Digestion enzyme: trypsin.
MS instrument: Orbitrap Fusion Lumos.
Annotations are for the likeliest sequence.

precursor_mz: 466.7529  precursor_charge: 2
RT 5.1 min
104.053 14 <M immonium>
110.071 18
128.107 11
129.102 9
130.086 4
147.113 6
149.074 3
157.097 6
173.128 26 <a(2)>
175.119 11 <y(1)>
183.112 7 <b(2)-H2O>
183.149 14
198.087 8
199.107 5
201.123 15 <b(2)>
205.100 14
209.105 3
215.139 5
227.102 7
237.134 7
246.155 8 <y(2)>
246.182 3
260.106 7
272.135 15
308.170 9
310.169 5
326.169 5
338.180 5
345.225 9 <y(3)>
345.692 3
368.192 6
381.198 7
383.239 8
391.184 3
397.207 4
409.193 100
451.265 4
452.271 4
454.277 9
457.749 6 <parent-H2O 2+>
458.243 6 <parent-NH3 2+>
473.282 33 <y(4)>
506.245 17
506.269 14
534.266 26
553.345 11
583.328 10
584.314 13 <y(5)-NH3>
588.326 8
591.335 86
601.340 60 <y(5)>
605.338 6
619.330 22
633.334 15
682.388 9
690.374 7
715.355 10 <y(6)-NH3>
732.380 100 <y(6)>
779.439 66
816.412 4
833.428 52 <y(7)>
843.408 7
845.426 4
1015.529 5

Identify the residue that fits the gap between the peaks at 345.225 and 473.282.
Taking the difference yields 128.057, in agreement with glutamine (Q), residue mass 128.059.

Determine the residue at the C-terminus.
Arginine, symbol R.

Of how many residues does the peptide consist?
A total of 8 residues.

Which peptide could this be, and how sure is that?
VTMQQVAR (secure)